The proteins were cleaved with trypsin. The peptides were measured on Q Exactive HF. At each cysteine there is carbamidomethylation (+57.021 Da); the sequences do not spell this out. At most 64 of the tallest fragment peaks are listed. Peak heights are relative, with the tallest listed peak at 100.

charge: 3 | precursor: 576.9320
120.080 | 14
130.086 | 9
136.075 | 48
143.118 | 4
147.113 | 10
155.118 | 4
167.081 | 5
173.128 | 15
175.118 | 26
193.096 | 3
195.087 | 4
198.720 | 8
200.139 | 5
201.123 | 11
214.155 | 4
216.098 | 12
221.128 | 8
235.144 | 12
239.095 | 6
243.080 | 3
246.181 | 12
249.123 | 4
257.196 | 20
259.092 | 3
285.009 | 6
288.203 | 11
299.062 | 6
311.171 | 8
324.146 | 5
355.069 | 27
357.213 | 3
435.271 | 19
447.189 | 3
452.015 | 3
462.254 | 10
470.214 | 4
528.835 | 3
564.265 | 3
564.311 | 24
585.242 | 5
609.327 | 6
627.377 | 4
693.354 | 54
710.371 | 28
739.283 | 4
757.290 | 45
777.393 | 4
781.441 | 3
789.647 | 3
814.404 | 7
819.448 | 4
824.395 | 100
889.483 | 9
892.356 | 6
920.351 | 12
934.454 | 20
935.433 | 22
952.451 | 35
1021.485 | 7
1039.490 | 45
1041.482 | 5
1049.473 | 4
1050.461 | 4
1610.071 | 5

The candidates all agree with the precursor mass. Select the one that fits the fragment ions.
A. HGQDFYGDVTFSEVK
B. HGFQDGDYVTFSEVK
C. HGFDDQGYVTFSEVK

Option B. Matches among the b and y ions: 8 for A, 10 for B and 8 for C.

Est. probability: 99%
What each peak is: 120.08 (F immonium), 130.09 (y1-NH3+), 136.08 (Y immonium), 147.11 (y1+), 195.09 (b2+), 246.18 (y2+), 324.15 (b3-H2O+), 357.21 (y3-H2O+), 462.25 (y4+), 470.21 (b4+), 564.27 (y10-NH3++), 585.24 (b5+), 609.33 (y5+), 710.37 (y6+), 739.28 (b7-H2O+), 757.29 (b7+), 892.36 (a8+), 920.35 (b8+)
Probable co-eluting peptide: LSQMEEFIR, 2+, precursor 576.79. Ions: 175.12 (y1+), 201.12 (b2+), 288.20 (y2+), 435.27 (y3+), 564.31 (y4+), 693.35 (y5+), 824.40 (y6+), 952.45 (y7+), 1039.49 (y8+)